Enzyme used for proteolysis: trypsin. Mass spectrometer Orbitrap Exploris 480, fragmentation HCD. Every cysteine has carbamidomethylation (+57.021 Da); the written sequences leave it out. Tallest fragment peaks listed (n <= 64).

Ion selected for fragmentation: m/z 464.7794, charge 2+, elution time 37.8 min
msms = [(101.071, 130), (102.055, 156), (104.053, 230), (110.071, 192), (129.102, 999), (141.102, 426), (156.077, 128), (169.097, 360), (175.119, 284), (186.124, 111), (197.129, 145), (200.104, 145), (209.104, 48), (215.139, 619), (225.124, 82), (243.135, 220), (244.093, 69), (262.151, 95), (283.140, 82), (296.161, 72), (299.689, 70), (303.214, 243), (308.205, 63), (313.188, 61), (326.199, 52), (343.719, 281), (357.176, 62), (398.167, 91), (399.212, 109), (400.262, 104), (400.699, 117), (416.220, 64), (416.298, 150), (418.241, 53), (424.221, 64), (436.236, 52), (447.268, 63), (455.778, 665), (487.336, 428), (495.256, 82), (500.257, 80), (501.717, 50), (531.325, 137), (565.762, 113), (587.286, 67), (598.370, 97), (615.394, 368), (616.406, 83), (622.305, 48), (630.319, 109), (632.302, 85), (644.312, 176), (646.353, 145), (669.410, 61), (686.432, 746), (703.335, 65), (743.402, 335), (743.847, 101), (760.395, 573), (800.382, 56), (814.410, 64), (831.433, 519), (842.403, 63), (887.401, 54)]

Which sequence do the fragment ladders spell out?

The 2+ precursor at m/z 464.7794 corresponds to a neutral mass of 927.544 Da.

y ladder, starting at 19.018 for water plus a proton, read from the C-terminus:
y1 175.119: +156.101 = R
y2 303.214: +128.095 = K
y3 416.298: +113.084 = L/I
y4 487.336: +71.038 = A
y5 615.394: +128.058 = Q
y6 686.432: +71.038 = A
Beyond the last y ion, up to the whole peptide (MH+): 242.12 = perhaps E + L/I, or K + N, or N + Q (order unknown)

Result: (242.12 Da)AQALKR, incomplete where a mass is shown. L = Leu or Ile.

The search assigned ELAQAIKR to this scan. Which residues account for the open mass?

242.12 Da is EL, whose residues add up to 242.127.
Its calculated mass is 927.550 Da, and the precursor gives 927.544.

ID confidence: high
Peaks accounted for:
| m/z | ion |
|---|---|
| 175.119 | y1 |
| 303.214 | y2 |
| 416.298 | y3 |
| 487.336 | y4 |
| 615.394 | y5 |
| 686.432 | y6 |
| 343.719 | y6++ |
| 400.262 | y7++ |
| 243.135 | b2 |
| 598.370 | y5-NH3 |
| 299.689 | y5-NH3++ |
| 669.410 | y6-NH3 |
| 225.124 | b2-H2O |
| 296.161 | b3-H2O |
| 424.221 | b4-H2O |
| 495.256 | b5-H2O |
| 102.055 | a1 |
| 215.139 | a2 |
| 455.778 | precursor-H2O++ |
| 200.104 | internal AQ |
| 313.188 | internal LAQ |
| 101.071 | imm. Q |
Probably co-isolated: MKLNEIKDNEGSTHSR, 4+, precursor 465.48. Ions: y2 262.151, y3 399.212, y4 500.257, y5 587.286, y6 644.312, y8 887.401